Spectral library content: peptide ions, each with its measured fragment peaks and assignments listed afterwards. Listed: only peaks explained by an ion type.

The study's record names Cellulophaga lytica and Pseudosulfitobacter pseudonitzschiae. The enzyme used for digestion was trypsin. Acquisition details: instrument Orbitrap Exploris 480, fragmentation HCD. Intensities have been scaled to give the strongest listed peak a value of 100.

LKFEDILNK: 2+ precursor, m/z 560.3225
120.081 -> I=18 (imm F)
129.102 -> I=100 (y1-H2O)
130.086 -> I=9 (y1-NH3)
147.113 -> I=19 (y1)
242.186 -> I=12 (b2)
244.132 -> I=4 (y2-NH3)
261.156 -> I=10 (y2)
374.242 -> I=8 (y3)
487.325 -> I=6 (y4)
495.274 -> I=5 (y8-NH3(2+))
503.783 -> I=17 (y8(2+))
505.234 -> I=5 (int(FEDI))
602.357 -> I=5 (y5)
633.323 -> I=6 (b5)
731.396 -> I=8 (y6)
746.413 -> I=5 (b6)
878.463 -> I=50 (y7)
1006.575 -> I=5 (y8)
Confidence: good